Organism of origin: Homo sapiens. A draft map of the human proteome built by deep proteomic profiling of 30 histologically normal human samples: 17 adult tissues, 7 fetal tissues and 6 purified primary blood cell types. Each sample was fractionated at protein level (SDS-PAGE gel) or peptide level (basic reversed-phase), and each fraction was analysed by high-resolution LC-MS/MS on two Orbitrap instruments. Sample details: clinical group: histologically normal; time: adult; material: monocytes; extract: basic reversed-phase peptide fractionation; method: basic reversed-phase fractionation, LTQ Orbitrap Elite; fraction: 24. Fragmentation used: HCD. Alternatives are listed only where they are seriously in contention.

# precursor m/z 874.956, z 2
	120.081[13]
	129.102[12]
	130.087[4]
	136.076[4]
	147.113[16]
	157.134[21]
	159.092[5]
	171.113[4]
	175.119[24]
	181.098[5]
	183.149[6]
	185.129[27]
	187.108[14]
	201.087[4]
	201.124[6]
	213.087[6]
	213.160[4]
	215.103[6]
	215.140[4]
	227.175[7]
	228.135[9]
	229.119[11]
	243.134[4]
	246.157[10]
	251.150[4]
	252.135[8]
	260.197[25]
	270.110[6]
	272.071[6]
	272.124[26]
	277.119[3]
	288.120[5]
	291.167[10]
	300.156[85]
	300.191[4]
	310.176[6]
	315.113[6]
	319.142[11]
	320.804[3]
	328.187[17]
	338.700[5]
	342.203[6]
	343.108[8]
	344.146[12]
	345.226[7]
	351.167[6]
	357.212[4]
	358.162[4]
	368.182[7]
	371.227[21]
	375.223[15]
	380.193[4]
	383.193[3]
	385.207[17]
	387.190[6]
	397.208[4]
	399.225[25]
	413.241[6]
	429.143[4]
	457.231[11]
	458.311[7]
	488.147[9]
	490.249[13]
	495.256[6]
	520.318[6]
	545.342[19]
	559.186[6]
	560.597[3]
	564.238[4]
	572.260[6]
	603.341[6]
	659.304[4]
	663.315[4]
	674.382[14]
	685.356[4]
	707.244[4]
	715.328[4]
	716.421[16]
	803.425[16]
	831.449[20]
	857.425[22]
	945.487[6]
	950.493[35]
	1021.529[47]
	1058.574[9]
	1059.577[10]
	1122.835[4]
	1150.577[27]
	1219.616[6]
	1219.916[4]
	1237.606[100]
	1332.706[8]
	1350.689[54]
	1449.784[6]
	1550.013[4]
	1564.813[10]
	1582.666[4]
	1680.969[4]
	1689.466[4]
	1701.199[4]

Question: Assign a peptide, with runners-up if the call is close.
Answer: ALDVLSEAFEESLVAR
Chance of being right: 99%

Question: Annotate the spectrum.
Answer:
mz,ion
120.08,immonium F
157.13,a2
171.11,internal VA
175.12,y1
185.13,b2
187.11,internal DV-28
201.09,internal EA
201.12,internal LS
213.16,internal VL
215.10,internal DV
229.12,internal LD
246.16,y2
270.11,internal SEA-18
277.12,internal FE
288.12,internal SEA
300.16,b3
300.19,internal VLS
328.19,internal LDV
345.23,y3
371.23,a4
399.23,b4
458.31,y4
545.34,y5
674.38,y6
803.43,y7
950.49,y8
1021.53,y9
1150.58,y10
1237.61,y11
1350.69,y12

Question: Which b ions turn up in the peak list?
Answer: b2, b3 and b4.

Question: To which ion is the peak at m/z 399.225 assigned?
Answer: The peak at m/z 399.225 comes from b4, that is, the first 4 residues (ALDV), charge 1+.